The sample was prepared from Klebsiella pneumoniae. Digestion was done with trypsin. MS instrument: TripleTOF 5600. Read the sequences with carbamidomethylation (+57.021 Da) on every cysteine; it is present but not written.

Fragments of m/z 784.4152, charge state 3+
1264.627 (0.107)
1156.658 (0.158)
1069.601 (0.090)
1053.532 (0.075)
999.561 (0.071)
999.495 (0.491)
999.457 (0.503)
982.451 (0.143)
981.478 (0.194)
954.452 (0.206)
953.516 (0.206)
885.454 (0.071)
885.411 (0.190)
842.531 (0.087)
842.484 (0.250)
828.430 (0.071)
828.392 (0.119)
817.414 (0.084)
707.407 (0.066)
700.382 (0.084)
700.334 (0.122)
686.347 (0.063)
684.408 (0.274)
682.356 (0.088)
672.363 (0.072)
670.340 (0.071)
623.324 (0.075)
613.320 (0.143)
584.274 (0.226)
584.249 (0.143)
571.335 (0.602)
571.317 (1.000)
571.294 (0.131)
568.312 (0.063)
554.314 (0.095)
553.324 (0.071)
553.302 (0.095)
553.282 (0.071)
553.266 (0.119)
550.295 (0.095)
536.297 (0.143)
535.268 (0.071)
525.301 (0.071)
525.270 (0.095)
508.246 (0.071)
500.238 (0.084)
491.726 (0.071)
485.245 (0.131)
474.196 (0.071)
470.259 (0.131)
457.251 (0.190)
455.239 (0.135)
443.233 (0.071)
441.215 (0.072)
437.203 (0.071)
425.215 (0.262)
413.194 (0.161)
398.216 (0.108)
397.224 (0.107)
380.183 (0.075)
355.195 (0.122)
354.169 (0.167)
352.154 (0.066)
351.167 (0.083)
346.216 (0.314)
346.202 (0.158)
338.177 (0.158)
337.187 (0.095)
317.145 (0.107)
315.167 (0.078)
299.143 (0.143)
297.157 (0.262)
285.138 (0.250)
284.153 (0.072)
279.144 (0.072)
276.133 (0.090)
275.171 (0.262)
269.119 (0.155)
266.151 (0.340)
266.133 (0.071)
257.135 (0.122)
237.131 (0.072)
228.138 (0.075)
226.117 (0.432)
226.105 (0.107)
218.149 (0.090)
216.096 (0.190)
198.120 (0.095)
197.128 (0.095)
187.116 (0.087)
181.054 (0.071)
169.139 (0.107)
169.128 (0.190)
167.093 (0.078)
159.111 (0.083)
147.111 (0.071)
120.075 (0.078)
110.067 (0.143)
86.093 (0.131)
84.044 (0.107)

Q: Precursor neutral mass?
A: In daltons, 2350.224, from (m/z − 1.00728) × 3.

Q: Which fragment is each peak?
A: 147.111 y1+ | 218.149 y2+ | 275.171 y3+ | 346.202 y4+ | 571.317 y6+ | 684.408 y7+ | 842.484 y9+ | 1069.601 y11+ | 216.096 b2+ | 317.145 b3+ | 553.266 b5+ | 700.334 b6+ | 828.392 b7+ | 885.411 b8+ | 999.457 b9+ | 500.238 b9++ | 953.516 y10-NH3+ | 535.268 b5-H2O+ | 982.451 b9-NH3+ | 491.726 b9-NH3++ | 1264.627 b12-H2O+ | 315.167 internal-SVQ | 338.177 internal-TVH | 413.194 internal-HFQ | 425.215 internal-PQAGA | 485.245 internal-TVHF | 84.044 Q-NH3 immonium | 86.093 L/I immonium

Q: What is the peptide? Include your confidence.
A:
- SQTVHFQGNPVSVQGTIPQAGAK [99%]

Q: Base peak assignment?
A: m/z 571.317 is labelled y6+, which refers to the last 6 residues (PQAGAK), charge 1+.

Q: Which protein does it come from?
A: Thiol peroxidase (tpx_1, A0A2X3IUX7), residues 2 to 24; the same sequence is also encoded elsewhere (other genes: 1).

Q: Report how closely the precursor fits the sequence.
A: Theoretical m/z 784.4083; mass error +8.8 ppm.